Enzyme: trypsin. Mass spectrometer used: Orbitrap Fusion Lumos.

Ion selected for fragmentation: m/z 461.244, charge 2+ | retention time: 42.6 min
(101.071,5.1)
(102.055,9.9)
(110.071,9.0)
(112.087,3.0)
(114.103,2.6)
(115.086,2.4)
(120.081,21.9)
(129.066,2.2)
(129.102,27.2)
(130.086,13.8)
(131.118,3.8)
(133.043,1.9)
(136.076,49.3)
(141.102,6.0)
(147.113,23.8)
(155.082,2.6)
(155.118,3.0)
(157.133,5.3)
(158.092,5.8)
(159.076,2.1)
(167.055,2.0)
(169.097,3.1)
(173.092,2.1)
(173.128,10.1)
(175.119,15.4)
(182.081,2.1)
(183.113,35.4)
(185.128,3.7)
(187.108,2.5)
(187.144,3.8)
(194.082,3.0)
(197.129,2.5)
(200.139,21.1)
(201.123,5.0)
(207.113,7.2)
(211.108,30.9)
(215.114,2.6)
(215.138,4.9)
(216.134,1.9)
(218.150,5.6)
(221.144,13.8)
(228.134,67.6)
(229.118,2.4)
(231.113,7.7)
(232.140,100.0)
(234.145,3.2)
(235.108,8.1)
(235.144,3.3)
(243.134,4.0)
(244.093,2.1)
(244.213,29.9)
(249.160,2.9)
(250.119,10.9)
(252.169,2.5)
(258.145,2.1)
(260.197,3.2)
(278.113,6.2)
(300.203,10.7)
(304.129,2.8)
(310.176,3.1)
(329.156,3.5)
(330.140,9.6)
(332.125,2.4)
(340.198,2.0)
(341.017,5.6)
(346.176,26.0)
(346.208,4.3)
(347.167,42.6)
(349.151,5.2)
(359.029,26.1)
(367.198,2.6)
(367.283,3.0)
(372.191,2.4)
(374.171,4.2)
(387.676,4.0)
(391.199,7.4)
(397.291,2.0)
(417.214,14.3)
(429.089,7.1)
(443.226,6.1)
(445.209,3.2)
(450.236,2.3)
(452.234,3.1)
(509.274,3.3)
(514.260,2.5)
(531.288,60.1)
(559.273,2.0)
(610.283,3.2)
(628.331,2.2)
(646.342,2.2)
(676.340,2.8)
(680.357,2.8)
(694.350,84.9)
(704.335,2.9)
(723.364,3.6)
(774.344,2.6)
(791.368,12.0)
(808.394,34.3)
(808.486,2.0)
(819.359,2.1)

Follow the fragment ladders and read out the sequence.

The neutral mass of the precursor (m/z 461.244, 2+) is 920.473 Da.

Here is the y series, read from the C-terminus and starting from water plus a proton (19.018):
y1 175.119: +156.101 = R
y2 232.140: +57.021 = G
y3 347.167: +115.027 = tentatively D
y5 531.288: +184.121 = possibly A + L/I
y6 694.350: +163.062 = Y
y7 808.394: +114.044 = N
How far from the last y ion to MH+? 113.09 = L/I

b series, reading in from the N-terminus, initial value a proton (1.007):
b2 228.134: +227.127 = possibly A + R, or L/I + N, or Q + V
b3 391.199: +163.065 = Y

Putting the steps together: LNY[184.121 Da][115.027 Da]GR. This is not a full sequence. L is written for L/I.

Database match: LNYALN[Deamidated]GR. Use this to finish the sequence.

AL weighs 184.121, for the gap of 184.121.
N[Deamidated] weighs 115.027, for the gap of 115.027.
Calculated mass 920.472 Da; observed 920.473 Da.

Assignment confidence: 0.99
Fragment annotation:
| m/z | ion |
|---|---|
| 112.087 | imm R-NH3 |
| 136.076 | imm Y |
| 157.133 | int(AL-CO) |
| 158.092 | y1-NH3 |
| 175.119 | y1 |
| 185.128 | int(AL) |
| 200.139 | a2 |
| 201.123 | int(LN[Deamidated]-CO) |
| 207.113 | int(YA-CO) |
| 211.108 | b2-NH3 |
| 215.114 | y2-NH3 |
| 228.134 | b2 |
| 229.118 | int(LN[Deamidated]) |
| 232.140 | y2 |
| 235.108 | int(YA) |
| 250.119 | int(NY-CO) |
| 278.113 | int(NY) |
| 329.156 | y3-H2O |
| 330.140 | y3-NH3 |
| 347.167 | y3 |
| 349.151 | int(NYA) |
| 374.171 | b3-NH3 |
| 391.199 | b3 |
| 443.226 | y4-NH3 |
| 445.209 | b4-NH3 |
| 452.234 | precursor-H2O(2+) |
| 514.260 | y5-NH3 |
| 531.288 | y5 |
| 694.350 | y6 |
| 791.368 | y7-NH3 |
| 808.394 | y7 |